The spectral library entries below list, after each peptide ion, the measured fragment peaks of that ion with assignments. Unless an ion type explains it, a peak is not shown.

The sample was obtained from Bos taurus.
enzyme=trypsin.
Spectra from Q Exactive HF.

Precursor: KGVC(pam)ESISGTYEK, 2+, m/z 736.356
<pre>
102.055 = 177 "Imm-E"
129.102 = 1000 "y1-H2O"
130.086 = 254 "y1-NH3"
136.075 = 353 "Imm-Y"
147.113 = 425 "y1"
258.144 = 245 "y2-H2O"
276.156 = 264 "y2"
684.319 = 357 "y6"
727.848 = 462 "p-NH3++"
884.446 = 214 "y8"
1033.489 = 330 "b10"
1187.506 = 370 "y10"
1325.596 = 253 "b12"
1343.618 = 328 "y12"
</pre>
ID confidence: firm, 99%